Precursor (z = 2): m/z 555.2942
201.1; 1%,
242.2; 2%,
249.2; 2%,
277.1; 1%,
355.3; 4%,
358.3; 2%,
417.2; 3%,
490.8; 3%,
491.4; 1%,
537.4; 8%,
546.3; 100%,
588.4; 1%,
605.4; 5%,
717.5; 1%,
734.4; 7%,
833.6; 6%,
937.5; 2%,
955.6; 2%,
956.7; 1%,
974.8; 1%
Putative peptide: EFVENAK(+8.01)EK(+8.01)
P(correct): 99%
Bonds covered: 5 of 8 | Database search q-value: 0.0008 | Measured neutral mass: 1108.574 Da | Order not shown by the fragments: N5-E8
Peak identities: 249.2 (a2), 417.2 (y7^2), 490.8 (y8^2), 546.3 (parent-H2O^2), 605.4 (y5), 734.4 (y6), 833.6 (y7), 937.5 (b8-H2O), 955.6 (b8), 956.7 (b8 isotope)

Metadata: The specimen is from Staphylococcus aureus subsp. aureus str. Newman. The sample: strain: Newman; material: cells; medium: chemically defined medium without methionine; treatment: methionine addition after methionine deprivation; dose: 10 mM methionine. Proteins were proteolysed with trypsin. Fragments were measured at unit resolution, so match them within 0.5 m/z.